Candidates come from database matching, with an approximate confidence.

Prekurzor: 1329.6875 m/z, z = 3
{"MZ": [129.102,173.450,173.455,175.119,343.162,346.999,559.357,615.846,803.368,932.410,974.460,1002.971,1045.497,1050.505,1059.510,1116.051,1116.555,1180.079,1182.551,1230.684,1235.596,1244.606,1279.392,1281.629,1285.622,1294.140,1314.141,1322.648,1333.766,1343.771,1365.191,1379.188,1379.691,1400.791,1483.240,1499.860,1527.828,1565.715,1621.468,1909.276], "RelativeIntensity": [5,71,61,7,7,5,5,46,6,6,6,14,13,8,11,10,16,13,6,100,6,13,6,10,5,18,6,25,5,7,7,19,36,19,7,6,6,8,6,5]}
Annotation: y1 +R = 175.119; y5 = 559.357; y11 = 1230.684; y11(2+) = 615.846; y12 +I = 1343.771; y13 +G = 1400.791; y14 +V = 1499.860; b7 = 803.368; b8 +E = 932.410; b9 +I = 1045.497; b10 +H = 1182.551; b11 +V = 1281.629; b17(2+) = 974.460; b18(2+) +G = 1002.971; b19(2+) +L = 1059.510; b20(2+) +L = 1116.051; b21(2+) +Q = 1180.079; b22(2+) +E = 1244.606; b23(2+) +V = 1294.140; b24(2+) +G = 1322.648; b25(2+) +I = 1379.188; b19-H2O(2+) = 1050.505; b22-H2O(2+) = 1235.596; b23-NH3(2+) = 1285.622; b24-NH3(2+) = 1314.141; b20(2+) M+1 = 1116.555; b25(2+) M+1 = 1379.691
Peptide: ERFPSADEIHVVSSTYEGLLQEVGIPPNSYIAIVTR (fairly high, 90%)
Chemical formula: C179H280N46O57
Calculated mass: 3986.0425 Da
Error: -0.5 ppm
Explained intensity: 68%
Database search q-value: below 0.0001
Order not shown by the fragments: E1-D7, V12-E17, P26-I31, A32-T35

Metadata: The study's record names Sulfurospirillum multivorans and Sulfurospirillum cavolei NBRC 109482. The sample: material: cells; extract: crude extract, short SDS gel cleanup. Cleavage enzyme: trypsin. Note that the data were acquired on Orbitrap Fusion with HCD fragmentation.